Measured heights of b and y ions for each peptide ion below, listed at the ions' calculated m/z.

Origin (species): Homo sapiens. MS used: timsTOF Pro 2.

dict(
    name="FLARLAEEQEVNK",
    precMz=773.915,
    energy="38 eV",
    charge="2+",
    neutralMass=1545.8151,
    mz_values=[261.156,332.197,360.224,617.325,801.462,930.504,1058.563,1187.605,1286.670,1286.674,1400.717],
    intensity_values=[999,829,999,850,606,946,340,361,627,988,500],
    ann=["y2","b3","y3","y5","b7","b8","b9","b10","y11","b11","b12"]
)

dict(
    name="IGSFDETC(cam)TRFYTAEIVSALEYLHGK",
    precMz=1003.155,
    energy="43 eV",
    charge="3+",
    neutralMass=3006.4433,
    mz_values=[341.193,465.756,558.806,584.259,617.341,679.869,746.383,847.443,859.467,889.888,910.361,930.504,946.430,995.964,1011.409,1017.536,1049.552,1116.605,1129.567,1180.091,1196.062,1229.689,1277.594,1302.126,1314.578,1402.665,1530.816,1649.726],
    intensity_values=[466,891,695,439,520,932,729,391,999,823,472,763,398,432,61,540,479,661,412,601,493,297,425,500,324,466,257,230],
    ann=["y3","y8^2","y10^2","b10^2","y5","y12^2","y6","y15^2","y7","b15^2","b8","y8","b16^2","b17^2","b9","y9","y18^2","y10","y19^2","y20^2","b21^2","y11","b22^2","y22^2","b11","b24^2","y14","b14"]
)

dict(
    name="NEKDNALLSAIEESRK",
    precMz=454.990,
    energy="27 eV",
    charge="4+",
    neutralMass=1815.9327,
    mz_values=[381.211,519.289,601.258,648.331,761.415,785.379,832.452,919.484],
    intensity_values=[213,901,156,336,999,565,450,172],
    ann=["y6^2","y4","b5","y5","y6","b7","y7","y8"]
)

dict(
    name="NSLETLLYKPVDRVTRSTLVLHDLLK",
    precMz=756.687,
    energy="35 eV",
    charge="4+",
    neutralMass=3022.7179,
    mz_values=[315.166,373.281,444.209,488.308,545.257,580.322,658.341,698.420,771.425,826.004,981.578],
    intensity_values=[779,790,540,831,871,285,511,569,407,999,575],
    ann=["b3","y3","b4","y4","b5","b10^2","b6","y12^2","b7","y14^2","y17^2"]
)

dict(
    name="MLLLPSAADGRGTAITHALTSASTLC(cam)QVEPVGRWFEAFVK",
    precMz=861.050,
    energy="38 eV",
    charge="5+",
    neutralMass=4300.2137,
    mz_values=[245.132,358.216,464.287,471.300,591.819,593.329,668.364,846.449,912.486,926.464,926.477,983.006,1033.530,1077.046,1082.578,1112.565,1139.600,1156.081,1206.604,1298.665,1305.673,1335.721],
    intensity_values=[651,999,558,379,49,299,616,522,571,406,437,459,259,388,205,326,504,370,571,326,187,531],
    ann=["b2","b3","y4","b4","b12^2","y5","y11^2","y14^2","b9","y15^2","y7","y16^2","y17^2","y18^2","y8","y19^2","y9","y20^2","y21^2","y23^2","b26^2","y11"]
)

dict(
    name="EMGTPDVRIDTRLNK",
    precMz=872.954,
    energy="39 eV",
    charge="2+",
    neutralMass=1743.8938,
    mz_values=[631.239,631.389,886.409,999.493,1114.520,1114.669],
    intensity_values=[81,822,999,483,653,322],
    ann=["b6","y5","b8","b9","b10","y9"]
)

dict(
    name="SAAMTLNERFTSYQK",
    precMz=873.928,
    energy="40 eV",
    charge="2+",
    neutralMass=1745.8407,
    mz_values=[275.171,361.154,438.235,525.267,773.383,818.371,929.484,1222.589,1309.620,1386.701,1472.684,1517.742,1600.742],
    intensity_values=[552,723,626,708,343,999,432,492,365,567,171,67,261],
    ann=["y2","b4","y3","y4","y6","b8","y7","b11","b12","y11","b13","y12","b14"]
)

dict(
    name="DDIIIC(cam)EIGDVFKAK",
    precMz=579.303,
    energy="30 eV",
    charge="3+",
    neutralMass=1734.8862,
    mz_values=[218.150,231.061,344.145,346.245,457.229,570.313,583.797,592.382,640.339,696.881,707.409,753.423,764.430,810.937,877.514,1006.557,1166.587],
    intensity_values=[366,498,298,283,520,946,750,211,927,999,309,479,419,279,181,211,90],
    ann=["y2","b2","b3","y3","b4","b5","y10^2","y5","y11^2","y12^2","y6","y13^2","y7","y14^2","y8","y9","y10"]
)

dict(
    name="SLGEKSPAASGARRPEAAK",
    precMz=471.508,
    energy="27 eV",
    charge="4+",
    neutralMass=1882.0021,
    mz_values=[557.310,592.828,641.355,684.871,748.918,841.441],
    intensity_values=[742,708,999,631,666,583],
    ann=["y11^2","y12^2","y13^2","y14^2","y15^2","b9"]
)